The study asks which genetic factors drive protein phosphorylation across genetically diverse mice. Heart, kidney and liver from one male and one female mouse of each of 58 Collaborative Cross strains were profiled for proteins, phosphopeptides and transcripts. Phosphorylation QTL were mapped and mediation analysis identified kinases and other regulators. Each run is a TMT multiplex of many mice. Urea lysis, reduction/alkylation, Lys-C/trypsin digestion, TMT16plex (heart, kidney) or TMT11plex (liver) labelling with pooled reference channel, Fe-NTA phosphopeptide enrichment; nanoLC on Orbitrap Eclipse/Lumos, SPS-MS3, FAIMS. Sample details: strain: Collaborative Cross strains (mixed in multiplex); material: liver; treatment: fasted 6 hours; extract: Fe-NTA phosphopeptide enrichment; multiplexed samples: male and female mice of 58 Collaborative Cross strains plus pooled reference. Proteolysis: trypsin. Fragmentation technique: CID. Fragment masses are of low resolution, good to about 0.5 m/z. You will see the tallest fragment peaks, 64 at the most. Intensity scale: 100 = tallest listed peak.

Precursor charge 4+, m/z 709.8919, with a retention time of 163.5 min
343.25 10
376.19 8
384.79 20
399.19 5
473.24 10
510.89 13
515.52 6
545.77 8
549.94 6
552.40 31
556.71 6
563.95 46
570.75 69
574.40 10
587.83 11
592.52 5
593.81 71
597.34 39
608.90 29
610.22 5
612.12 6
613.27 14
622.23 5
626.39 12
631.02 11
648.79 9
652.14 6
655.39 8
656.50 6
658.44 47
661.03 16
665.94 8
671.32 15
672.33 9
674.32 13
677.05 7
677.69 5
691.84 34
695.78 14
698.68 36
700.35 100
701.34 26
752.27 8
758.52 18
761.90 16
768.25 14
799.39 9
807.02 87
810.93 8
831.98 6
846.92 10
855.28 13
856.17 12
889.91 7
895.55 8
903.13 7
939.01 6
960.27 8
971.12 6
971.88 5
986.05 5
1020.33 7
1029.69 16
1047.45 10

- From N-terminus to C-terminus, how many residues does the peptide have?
  21 residues.

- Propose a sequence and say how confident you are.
  [TMT6plex]-LPPYPYS[Phospho]PPSLVIPTHPPTPK[TMT6plex] (98%)

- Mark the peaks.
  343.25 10 b1
376.19 8 y1
384.79 20 y5^2+
399.19 5 ?
473.24 10 y2
510.89 13 ?
515.52 6 ?
545.77 8 ?
549.94 6 ?
552.40 31 y8^2+
556.71 6 ?
563.95 46 ?
570.75 69 y14^3+
574.40 10 y3
587.83 11 ?
592.52 5 ?
593.81 71 y15-H3PO4^3+
597.34 39 ?
608.90 29 y9^2+
610.22 5 ?
612.12 6 ?
613.27 14 ?
622.23 5 ?
626.39 12 y15^3+
631.02 11 ?
648.79 9 ?
652.14 6 ?
655.39 8 ?
656.50 6 ?
658.44 47 y10^2+
661.03 16 ?
665.94 8 ?
671.32 15 y4
672.33 9 y4 13C
674.32 13 ?
677.05 7 ?
677.69 5 ?
691.84 34 ?
695.78 14 b10-H2O^2+
698.68 36 ?
700.35 100 b4
701.34 26 b4 13C
752.27 8 b11-H2O^2+
758.52 18 y12^2+
761.90 16 ?
768.25 14 y5
799.39 9 ?
807.02 87 y13^2+
810.93 8 b12^2+
831.98 6 ?
846.92 10 ?
855.28 13 ?
856.17 12 ?
889.91 7 y15-H3PO4^2+
895.55 8 ?
903.13 7 ?
939.01 6 y15^2+
960.27 8 b6
971.12 6 ?
971.88 5 ?
986.05 5 b16-H3PO4^2+
1020.33 7 ?
1029.69 16 ?
1047.45 10 ?

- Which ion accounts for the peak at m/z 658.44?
  The ion y10^2+ accounts for m/z 658.44: the last 10 residues (VIPTHPPTPK), charge 2+.

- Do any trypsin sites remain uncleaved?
  No missed sites.

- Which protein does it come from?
  CREB-regulated transcription coactivator 2 (Crtc2, Q3U182), residues 484 to 504.

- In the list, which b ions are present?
  b1, b4, b6 and b12.